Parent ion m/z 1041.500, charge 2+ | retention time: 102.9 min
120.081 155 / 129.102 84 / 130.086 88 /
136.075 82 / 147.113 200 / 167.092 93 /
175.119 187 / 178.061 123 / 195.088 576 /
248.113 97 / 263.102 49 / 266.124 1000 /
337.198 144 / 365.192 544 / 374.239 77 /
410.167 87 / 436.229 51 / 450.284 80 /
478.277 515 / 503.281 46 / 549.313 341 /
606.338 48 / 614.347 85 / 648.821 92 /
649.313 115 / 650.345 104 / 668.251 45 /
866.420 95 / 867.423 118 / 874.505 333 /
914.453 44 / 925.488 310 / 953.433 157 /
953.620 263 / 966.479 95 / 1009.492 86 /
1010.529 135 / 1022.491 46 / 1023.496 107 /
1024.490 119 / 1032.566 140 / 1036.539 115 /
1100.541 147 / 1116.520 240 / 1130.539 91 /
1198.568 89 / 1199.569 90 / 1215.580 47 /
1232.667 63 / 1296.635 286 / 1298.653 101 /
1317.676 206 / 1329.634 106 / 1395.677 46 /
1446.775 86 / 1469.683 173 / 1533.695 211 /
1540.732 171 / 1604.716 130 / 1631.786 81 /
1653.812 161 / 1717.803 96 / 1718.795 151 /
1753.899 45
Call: GHAVLAGM[+15.9949]NVYSSEFENIK [0.99]
Modifications: oxidation on M8
Elemental formula: C91H140N24O30S
Monoisotopic mass: 2080.9888 Da
Intensity explained: 62%
Cleavages seen: 14 of 18
Species: Homo sapiens
Neutral mass: 2080.985 Da
Marked peaks:
266.124 b3
195.088 b2
365.192 b4
478.277 b5
549.313 b6
1116.520 y9
1533.695 y13
147.113 y1
1469.683 y13-CH4SO
1540.732 y14-CH4SO
1653.812 y15-CH4SO
120.081 F immonium
1718.795 y15 M+1
337.198 a4
1604.716 y14
867.423 b9
1329.634 y11
650.345 y5
248.113 b3-H2O
1717.803 y15
966.479 b10
866.420 y7
167.092 a2
1199.569 b12-H2O M+1
1198.568 b12-H2O
130.086 y1-NH3
129.102 y1-H2O
136.075 Y immonium
450.284 a5
374.239 y3
606.338 b7
1215.580 y10
503.281 y4

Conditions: The biological material was derived from Homo sapiens. Proteins were proteolysed with trypsin. Precursors were fragmented using HCD.